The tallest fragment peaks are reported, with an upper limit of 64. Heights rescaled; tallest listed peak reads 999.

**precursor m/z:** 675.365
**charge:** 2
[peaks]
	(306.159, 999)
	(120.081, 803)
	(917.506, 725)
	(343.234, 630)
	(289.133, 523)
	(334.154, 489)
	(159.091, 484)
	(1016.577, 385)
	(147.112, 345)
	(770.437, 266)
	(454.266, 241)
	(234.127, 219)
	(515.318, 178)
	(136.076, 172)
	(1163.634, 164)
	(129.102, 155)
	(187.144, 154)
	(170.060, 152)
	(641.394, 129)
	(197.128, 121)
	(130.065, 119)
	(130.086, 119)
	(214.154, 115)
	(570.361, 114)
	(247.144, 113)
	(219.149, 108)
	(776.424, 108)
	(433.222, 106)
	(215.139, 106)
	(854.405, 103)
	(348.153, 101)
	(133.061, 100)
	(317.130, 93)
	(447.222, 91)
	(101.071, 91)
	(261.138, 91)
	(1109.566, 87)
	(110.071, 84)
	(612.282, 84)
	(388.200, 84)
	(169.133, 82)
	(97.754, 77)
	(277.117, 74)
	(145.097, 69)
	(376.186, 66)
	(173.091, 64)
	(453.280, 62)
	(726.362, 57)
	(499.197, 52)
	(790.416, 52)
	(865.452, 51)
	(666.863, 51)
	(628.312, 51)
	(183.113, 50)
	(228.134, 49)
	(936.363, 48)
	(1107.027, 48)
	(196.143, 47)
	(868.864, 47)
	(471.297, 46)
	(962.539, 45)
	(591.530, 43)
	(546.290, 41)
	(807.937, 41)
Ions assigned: 147.112 (y1), 343.234 (y3), 471.297 (y4), 570.361 (y5), 641.394 (y6), 770.437 (y7), 917.506 (y8), 1016.577 (y9), 1163.634 (y10), 334.154 (b2), 433.222 (b3), 129.102 (y1-H2O), 130.086 (y1-NH3), 453.280 (y4-H2O), 454.266 (y4-NH3), 306.159 (a2), 169.133 (int(PV-CO)), 197.128 (int(PV)), 219.149 (int(FV-CO)), 228.134 (int(VQ)), 247.144 (int(FV)), 277.117 (int(FE)), 348.153 (int(FEA)), 376.186 (int(VFE)), 447.222 (int(VFEA)), 101.071 (immonium Q), 120.081 (immonium F), 159.091 (immonium W)
Peptide candidates:
- WFVFEAVQPVK (0.99)
Molecular formula: C68H96N14O15
Calculated monoisotopic mass: 1348.7180 Da
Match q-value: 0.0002
Precursor neutral mass: 1348.715 Da
Order taken from the database: P9-V10

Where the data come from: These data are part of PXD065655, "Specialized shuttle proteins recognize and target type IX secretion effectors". Sample source (organism): Flavobacterium johnsoniae. Experimental condition: strain: CJ1827 (streptomycin-resistant derivative of ATCC 17061); material: cell lysate; medium: Casitone Yeast Extract (CYE); extract: anti-GFP co-immunoprecipitation after DSSO cross-linking. enzyme=trypsin. Mass spectrometer used: Q Exactive Plus. Fragments with a clear isotope pattern were recalculated as singly charged ions.